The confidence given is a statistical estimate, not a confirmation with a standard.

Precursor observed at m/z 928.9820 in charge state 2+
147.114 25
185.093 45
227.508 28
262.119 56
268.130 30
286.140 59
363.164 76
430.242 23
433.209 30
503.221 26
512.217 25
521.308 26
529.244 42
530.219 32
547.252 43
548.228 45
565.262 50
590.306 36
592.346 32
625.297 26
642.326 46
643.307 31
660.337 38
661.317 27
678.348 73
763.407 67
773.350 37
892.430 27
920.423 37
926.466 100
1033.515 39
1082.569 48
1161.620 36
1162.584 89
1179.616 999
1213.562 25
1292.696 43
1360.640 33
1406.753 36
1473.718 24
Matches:
#1 TTTFNIPGVYGNANFLK, probability 0.99
PTMs: none | Molecular formula: C86H129N21O25 | Monoisotopic mass: 1855.9468 Da | Precursor mass error: +1.4 ppm | Explained intensity: 78% | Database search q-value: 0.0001 | Species: Saccharomyces cerevisiae | Observed mass: 1855.949 Da | Order not fixed by the main ion series: T1-F4, G8-V9, G11-N12, N14-L16
Peaks accounted for:
147.114 25 y1
185.093 45 b2-H2O
227.508 28 n/a
262.119 56 int. FN
268.130 30 n/a
286.140 59 b3-H2O
363.164 76 int. TFN
430.242 23 n/a
433.209 30 b4-H2O
503.221 26 n/a
512.217 25 n/a
521.308 26 y4
529.244 42 n/a
530.219 32 n/a
547.252 43 b5-H2O
548.228 45 b5-NH3
565.262 50 b5
590.306 36 y11(2+)
592.346 32 y5
625.297 26 n/a
642.326 46 n/a
643.307 31 n/a
660.337 38 b6-H2O
661.317 27 b6-NH3
678.348 73 b6
763.407 67 y7
773.350 37 n/a
892.430 27 n/a
920.423 37 n/a
926.466 100 y8
1033.515 39 n/a
1082.569 48 y10
1161.620 36 n/a
1162.584 89 y11-NH3
1179.616 999 y11
1213.562 25 n/a
1292.696 43 y12
1360.640 33 n/a
1406.753 36 y13
1473.718 24 n/a

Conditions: organism=Saccharomyces cerevisiae. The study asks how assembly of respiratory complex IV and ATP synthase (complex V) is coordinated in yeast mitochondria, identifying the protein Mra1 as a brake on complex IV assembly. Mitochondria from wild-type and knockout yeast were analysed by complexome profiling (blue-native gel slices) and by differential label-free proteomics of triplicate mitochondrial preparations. Sample details: material: mitochondria. The proteins underwent trypsin digestion. MS/MS acquired on Orbitrap Exploris 480.